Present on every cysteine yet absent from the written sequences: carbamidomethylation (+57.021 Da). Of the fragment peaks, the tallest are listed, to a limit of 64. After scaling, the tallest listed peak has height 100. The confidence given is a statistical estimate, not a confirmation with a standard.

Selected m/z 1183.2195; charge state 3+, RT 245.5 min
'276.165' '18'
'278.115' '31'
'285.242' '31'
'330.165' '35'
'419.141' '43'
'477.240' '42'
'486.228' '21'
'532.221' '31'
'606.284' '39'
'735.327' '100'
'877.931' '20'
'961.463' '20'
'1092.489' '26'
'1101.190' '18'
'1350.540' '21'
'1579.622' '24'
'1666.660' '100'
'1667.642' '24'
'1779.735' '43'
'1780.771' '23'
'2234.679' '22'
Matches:
1. SDSEIIGYALDTLYNIISNDEEEEVEENSTR 90%
Elemental formula: C149H231N37O63
Monoisotopic mass: 3546.6009 Da
Species: Felis catus
Peak assignments:
276.165,y2
278.115,int. YN
330.165,int. SEI
419.141,b4
477.240,y4
532.221,b5
606.284,y5
735.327,y6
1092.489,y9
1350.540,y11
1579.622,y13
1666.660,y14
1779.735,y15

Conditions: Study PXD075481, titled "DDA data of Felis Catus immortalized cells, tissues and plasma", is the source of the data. The sample under study is from Felis catus. Recorded for this sample: material: brain tissue; health: healthy. The digestion used trypsin. The mass spectrometer used was Q Exactive HF, with HCD as the fragmentation method.